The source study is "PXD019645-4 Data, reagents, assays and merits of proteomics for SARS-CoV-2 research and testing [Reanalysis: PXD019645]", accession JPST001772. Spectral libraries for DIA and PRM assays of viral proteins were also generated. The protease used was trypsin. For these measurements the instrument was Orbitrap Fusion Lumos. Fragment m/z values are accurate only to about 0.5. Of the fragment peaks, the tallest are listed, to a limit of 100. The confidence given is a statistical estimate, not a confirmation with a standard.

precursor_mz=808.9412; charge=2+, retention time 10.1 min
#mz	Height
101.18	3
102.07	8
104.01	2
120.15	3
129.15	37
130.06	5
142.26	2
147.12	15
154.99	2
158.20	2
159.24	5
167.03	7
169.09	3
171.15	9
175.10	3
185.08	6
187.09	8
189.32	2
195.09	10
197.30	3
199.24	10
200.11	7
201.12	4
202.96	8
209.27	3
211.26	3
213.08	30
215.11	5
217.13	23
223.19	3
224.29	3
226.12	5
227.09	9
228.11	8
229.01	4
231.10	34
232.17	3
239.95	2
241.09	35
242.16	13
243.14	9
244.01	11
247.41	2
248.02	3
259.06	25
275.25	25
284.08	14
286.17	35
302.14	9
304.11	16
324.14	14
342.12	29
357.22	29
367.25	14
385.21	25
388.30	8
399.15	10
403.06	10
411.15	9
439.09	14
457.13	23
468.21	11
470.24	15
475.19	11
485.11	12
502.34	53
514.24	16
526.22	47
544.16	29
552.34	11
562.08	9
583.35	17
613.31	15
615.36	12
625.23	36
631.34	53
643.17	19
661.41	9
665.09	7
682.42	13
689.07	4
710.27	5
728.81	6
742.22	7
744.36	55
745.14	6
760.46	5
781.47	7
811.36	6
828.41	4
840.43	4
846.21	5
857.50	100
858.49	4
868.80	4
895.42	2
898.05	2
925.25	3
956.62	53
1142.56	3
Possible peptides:
#1 EETDSVVLIENLKK, probability 0.99
Modified residues: none
Monoisotopic mass: 1615.8669 Da
Mass error: +0.6 ppm
Share of listed intensity explained: 49%
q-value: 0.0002
Precursor neutral mass: 1615.868 Da
Order not shown by the fragments: T3-D4
Peak identities: 147.12: y1, 275.25: y2, 388.30: y3, 502.34: y4, 631.34: y5, 744.36: y6, 857.50: y7, 956.62: y8, 259.06: b2, 475.19: b4, 562.08: b5, 661.41: b6, 760.46: b7, 129.15: y1-H2O, 613.31: y5-H2O, 840.43: y7-NH3, 241.09: b2-H2O, 342.12: b3-H2O, 457.13: b4-H2O, 544.16: b5-H2O, 643.17: b6-H2O, 742.22: b7-H2O, 102.07: a1, 231.10: a2, 858.49: y7 13C